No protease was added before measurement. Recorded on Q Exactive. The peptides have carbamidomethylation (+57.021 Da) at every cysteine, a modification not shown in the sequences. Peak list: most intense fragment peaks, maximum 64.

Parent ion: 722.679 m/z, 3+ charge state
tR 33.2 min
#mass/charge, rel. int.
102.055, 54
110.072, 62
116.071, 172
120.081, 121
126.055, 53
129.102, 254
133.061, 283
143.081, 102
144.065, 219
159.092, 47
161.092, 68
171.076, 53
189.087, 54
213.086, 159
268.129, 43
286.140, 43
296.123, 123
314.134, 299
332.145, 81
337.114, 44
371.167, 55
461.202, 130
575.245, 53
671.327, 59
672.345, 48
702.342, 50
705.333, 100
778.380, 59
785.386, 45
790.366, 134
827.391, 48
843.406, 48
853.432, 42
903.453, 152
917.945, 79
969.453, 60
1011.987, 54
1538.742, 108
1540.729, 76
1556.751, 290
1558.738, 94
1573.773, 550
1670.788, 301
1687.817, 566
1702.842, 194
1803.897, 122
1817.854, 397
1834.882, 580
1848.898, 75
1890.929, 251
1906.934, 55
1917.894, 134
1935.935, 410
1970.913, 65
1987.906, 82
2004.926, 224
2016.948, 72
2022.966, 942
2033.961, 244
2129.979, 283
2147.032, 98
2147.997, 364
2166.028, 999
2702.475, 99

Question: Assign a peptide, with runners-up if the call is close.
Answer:
1) [Acetyl]-TSTFNPRECKLSKQEGQN [0.99]

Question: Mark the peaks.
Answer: 102.055 imm(E), 116.071 a1, 120.081 imm(F), 133.061 y1, 144.065 b1, 161.092 ST-CO internal, 171.076 ST-H2O internal, 189.087 ST internal, 213.086 b2-H2O, 314.134 b3-H2O, 332.145 b3, 461.202 b4-H2O, 575.245 y5, 671.327 PRECK internal, 778.380 y13-H2O++, 790.366 y7, 903.453 y8, 917.945 y15++, 1011.987 y17++, 1556.751 y13-NH3, 1573.773 y13, 1670.788 y14-NH3, 1687.817 y14, 1817.854 y15-NH3, 1834.882 y15, 1848.898 b15, 1935.935 y16, 2016.948 b17-NH3, 2022.966 y17, 2033.961 b17, 2166.028 parent

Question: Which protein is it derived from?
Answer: Na(+)/H(+) exchange regulatory cofactor NHE-RF3 (PDZK1, Q5T2W1), residues 2 to 19.

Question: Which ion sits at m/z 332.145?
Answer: m/z 332.145 is assigned as b3, that is, the first 3 residues (TST), charge 1+.

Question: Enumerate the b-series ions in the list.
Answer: b1, b3, b15 and b17.

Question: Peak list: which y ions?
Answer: y1, y5, y7, y8, y13, y14, y15, y16 and y17.